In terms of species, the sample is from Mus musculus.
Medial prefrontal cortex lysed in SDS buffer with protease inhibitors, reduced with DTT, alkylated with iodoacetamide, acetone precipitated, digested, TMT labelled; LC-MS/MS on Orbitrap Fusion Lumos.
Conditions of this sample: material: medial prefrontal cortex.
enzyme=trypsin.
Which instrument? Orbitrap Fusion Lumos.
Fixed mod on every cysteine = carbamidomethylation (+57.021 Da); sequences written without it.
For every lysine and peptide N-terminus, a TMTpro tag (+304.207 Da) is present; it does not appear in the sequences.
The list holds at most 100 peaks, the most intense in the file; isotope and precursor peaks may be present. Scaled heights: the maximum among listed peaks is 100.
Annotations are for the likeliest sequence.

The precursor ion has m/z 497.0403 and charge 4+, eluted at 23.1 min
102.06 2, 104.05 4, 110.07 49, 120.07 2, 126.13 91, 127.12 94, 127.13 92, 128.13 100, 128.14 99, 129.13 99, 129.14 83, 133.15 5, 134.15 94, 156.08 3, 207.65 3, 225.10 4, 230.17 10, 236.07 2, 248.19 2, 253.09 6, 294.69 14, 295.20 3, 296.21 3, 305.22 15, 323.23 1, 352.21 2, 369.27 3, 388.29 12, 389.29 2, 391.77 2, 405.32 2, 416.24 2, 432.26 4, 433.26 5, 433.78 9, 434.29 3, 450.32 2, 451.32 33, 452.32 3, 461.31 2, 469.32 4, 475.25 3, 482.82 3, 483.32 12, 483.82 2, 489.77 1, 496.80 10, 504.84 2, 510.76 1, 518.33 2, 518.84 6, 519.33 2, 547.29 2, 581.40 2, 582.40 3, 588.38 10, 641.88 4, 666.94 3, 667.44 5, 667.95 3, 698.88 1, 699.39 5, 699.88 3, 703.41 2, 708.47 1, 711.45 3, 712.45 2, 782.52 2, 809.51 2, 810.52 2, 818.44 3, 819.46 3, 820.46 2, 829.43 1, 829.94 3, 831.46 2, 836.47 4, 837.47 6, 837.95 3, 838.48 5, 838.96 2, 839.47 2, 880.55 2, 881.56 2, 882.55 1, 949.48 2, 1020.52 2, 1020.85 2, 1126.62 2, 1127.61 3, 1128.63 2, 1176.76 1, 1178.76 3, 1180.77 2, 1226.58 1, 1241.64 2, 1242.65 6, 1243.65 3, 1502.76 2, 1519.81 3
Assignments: 451.32 -> y1 +K | 588.38 -> y2 +H | 294.69 -> y2++ | 703.41 -> y3 +D | 352.21 -> y3++ | 818.44 -> y4 +D | 949.48 -> y5 +M | 475.25 -> y5++ | 1020.52 -> y6 +A | 510.76 -> y6++ | 369.27 -> b1++ +K | 433.78 -> b2++ +E | 483.32 -> b3++ +V | 518.84 -> b4++ +A | 641.88 -> b6++ +MD | 699.39 -> b7++ +D | 225.10 -> DH-CO internal | 253.09 -> DH internal | 102.06 -> imm. E | 104.05 -> imm. M | 110.07 -> imm. H | 305.22 -> whole tag | 126.13 -> reporter ion | 127.12 -> reporter ion | 127.13 -> reporter ion | 128.13 -> reporter ion | 128.14 -> reporter ion | 129.13 -> reporter ion | 129.14 -> reporter ion | 133.15 -> reporter ion | 134.15 -> reporter ion | 295.20 -> y2++ isotope | 434.29 -> b2++ isotope | 452.32 -> y1 isotope | 483.82 -> b3++ isotope
ID: KEVAMDDHK [0.99]
Calculated monoisotopic mass: 1984.1233 Da
Precursor mass error: +4.4 ppm
Explained intensity: 84%
Species: Mus musculus
Order not fixed by the main ion series: none